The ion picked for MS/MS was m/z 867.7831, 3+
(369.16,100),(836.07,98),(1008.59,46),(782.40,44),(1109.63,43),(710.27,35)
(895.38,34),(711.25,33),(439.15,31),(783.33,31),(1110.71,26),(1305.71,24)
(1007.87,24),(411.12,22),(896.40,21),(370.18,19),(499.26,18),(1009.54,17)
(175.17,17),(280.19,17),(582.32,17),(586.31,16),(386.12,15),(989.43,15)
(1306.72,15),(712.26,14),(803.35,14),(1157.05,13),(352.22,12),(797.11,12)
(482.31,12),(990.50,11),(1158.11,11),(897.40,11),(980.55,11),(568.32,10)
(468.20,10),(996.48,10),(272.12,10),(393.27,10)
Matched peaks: y1 175.17; y3 369.16; y4 468.20; y7 783.33; y9 1009.54; y15²⁺ 803.35; y19²⁺ 1008.59; b4 386.12; b5 499.26; b6 586.31; b10 996.48; b16²⁺ 797.11; y3-NH3 352.22; b5-NH3 482.31; b6-H2O 568.32; y2 or b3 272.12; y3 13C 370.18
Candidate: TAVNISPPSEPSDPVTILAEN[Deamidated]VPPR [0.20]; TAVNISPPSEPSDPVTILAENVPPR as its M+1 isotope [0.15]
Either deamidation, or the instrument picked a heavier isotope.

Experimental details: Source organism: Homo sapiens. Sample details: material: skeletal muscle biopsy; clinical group: healthy (no neuromuscular disorder); extract: whole tissue protein lysate, tryptic digest. The proteins underwent trypsin digestion. Instrument used: Orbitrap Fusion Lumos. Fragmentation used: HCD. Fragments were measured at unit resolution, so match them within 0.5 m/z.